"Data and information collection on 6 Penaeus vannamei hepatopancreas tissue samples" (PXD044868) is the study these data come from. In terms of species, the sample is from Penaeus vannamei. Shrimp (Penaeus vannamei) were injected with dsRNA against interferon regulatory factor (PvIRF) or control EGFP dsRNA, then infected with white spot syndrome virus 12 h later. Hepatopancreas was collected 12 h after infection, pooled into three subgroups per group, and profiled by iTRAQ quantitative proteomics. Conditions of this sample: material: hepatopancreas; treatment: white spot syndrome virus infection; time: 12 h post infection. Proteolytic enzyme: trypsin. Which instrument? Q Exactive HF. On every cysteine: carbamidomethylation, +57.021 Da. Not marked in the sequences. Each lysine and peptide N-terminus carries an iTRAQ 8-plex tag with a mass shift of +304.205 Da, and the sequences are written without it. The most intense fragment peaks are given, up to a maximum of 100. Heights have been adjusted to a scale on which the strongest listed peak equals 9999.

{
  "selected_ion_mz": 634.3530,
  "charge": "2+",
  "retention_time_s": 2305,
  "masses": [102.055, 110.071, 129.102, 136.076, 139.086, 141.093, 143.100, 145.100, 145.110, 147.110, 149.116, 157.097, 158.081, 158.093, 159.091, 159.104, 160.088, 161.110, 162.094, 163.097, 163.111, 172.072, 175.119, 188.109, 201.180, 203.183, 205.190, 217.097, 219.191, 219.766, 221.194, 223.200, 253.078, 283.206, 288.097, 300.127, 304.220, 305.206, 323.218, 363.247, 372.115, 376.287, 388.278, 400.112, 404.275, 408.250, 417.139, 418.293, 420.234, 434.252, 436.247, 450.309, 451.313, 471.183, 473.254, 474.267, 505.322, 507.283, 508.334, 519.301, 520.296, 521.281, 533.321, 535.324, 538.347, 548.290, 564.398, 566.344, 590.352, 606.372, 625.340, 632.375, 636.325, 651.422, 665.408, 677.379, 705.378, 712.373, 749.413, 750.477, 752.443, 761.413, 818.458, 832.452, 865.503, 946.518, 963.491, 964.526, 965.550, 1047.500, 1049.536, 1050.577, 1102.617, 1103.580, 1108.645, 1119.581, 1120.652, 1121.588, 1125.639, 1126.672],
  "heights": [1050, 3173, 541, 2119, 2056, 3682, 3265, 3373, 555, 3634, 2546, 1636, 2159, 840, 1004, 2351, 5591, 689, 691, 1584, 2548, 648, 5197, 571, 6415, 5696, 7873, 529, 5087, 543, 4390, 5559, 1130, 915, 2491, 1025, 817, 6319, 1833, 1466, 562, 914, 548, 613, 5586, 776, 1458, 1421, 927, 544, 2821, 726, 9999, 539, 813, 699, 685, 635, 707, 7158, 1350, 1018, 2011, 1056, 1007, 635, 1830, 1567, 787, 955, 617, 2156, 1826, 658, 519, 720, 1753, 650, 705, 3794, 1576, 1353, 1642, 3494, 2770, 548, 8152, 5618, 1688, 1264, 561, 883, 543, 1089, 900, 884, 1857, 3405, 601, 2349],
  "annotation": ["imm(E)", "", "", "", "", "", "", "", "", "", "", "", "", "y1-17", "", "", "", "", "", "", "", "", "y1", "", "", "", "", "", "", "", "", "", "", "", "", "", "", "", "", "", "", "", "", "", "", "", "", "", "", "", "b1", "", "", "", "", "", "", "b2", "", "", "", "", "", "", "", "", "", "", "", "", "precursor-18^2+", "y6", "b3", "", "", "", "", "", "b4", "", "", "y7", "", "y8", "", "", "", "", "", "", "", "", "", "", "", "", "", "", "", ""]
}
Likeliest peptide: MAEISSGLR
ID confidence: 0.60